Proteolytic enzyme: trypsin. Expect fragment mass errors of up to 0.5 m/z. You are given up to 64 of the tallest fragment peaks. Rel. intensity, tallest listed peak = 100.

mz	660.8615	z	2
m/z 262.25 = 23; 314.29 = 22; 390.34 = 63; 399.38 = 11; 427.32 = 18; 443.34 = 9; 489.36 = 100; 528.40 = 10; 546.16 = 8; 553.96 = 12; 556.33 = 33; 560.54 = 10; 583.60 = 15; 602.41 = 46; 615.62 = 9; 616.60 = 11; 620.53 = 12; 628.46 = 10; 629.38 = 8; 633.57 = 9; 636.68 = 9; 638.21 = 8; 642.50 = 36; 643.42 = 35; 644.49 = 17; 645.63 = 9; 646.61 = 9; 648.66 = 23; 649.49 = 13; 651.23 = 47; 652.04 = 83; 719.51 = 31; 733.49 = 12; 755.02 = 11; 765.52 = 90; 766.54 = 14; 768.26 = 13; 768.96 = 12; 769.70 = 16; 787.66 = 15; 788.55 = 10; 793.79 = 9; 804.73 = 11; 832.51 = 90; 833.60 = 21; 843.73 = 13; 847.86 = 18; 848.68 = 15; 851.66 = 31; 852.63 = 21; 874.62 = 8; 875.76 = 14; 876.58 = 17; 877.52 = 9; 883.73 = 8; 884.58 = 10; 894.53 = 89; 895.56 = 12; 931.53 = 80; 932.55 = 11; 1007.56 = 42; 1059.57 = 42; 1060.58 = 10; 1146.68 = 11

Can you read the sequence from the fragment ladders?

Precursor m/z = 660.8615, charge = 2+, neutral mass = 1319.708 Da.

y ions, from the C-terminus, starting at water plus a proton (19.018):
y2 262.25: +243.23 = a mass that would fit D + K/Q, or E + N, or G + W, or R + S
y3 390.34: +128.09 = K/Q
y4 489.36: +99.02 = V
y5 602.41: +113.05 = L/I
y6 765.52: +163.11 = Y
y7 894.53: +129.01 = E
y8 1007.56: +113.03 = L/I
Final y -> MH+: 313.16 = an unresolved gap

With a proton (1.007) as the starting point, the b ladder from the N-terminus reads:
b 314.29: +313.28 = an unresolved gap
b 427.32: +113.03 = L/I
b 556.33: +129.01 = E
b 719.51: +163.18 = Y
b 832.51: +113.00 = L/I
b 931.53: +99.02 = V
b 1059.57: +128.04 = K/Q
b 1146.68: +87.11 = S
Last b ion to whole peptide (MH+, less water): 156.03 = R

That gives [313.28]LEYLV(K/Q)SR; these steps do not settle the rest. Any L could be I.

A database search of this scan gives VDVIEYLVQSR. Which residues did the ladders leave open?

The gap of 313.28 is VDV, calculated 313.164.
Its calculated mass is 1319.709 Da, and the precursor gives 1319.708.

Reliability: 0.99
Fragment matches:
mz,ion
489.36,y4
765.52,y6
832.51,b7
894.53,y7
652.04,p-18(2+)
931.53,b8
390.34,y3
602.41,y5
1007.56,y8
1059.57,b9
556.33,b5
719.51,b6
262.25,y2
314.29,b3
833.60,b7+i
427.32,b4
766.54,y6+i
553.96,y9(2+)
895.56,y7+i
1146.68,b10
932.55,b8+i
399.38,a4
528.40,a5
1060.58,b9+i